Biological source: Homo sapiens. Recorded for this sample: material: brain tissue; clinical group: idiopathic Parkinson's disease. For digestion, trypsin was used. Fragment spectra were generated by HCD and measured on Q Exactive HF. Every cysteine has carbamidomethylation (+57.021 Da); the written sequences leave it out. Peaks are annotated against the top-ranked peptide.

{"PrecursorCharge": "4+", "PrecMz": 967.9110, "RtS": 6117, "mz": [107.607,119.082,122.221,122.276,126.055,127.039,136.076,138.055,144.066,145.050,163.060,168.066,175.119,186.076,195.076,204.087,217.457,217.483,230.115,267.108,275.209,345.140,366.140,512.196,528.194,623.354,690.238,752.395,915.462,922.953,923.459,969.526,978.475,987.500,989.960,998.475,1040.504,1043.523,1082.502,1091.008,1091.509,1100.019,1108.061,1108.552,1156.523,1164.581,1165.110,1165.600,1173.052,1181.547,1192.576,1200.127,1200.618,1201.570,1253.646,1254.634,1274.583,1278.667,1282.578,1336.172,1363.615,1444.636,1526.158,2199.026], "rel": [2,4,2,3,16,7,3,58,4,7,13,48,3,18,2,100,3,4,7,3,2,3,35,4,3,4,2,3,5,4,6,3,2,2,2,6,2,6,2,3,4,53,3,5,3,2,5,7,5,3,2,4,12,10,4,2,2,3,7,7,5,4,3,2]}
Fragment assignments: 175.119: y1 +R; 623.354: y5; 752.395: y6 +E; 915.462: y7 +Y; 1043.523: y8 +Q; 1253.646: y10 +PI; 267.108: b2 +HE; 138.055: HexNAc fragment oxonium; 144.066: HexNAc fragment oxonium; 168.066: HexNAc-2H2O oxonium; 186.076: HexNAc-H2O oxonium; 204.087: HexNAc oxonium; 366.140: HexHexNAc oxonium; 528.194: Hex2HexNAc oxonium; 998.475: Y0(2+); 1100.019: Y1(2+); 1201.570: Y2(2+); 1282.578: Y3(2+); 1363.615: Y4(2+); 1444.636: Y5(2+); 2199.026: Y1; 345.140: internal ENT; 136.076: immonium Y
Likeliest peptide: HENTSSSPIQYEFSLTR, glycosylated (about 1873 Da of glycan, composition uncertain), strong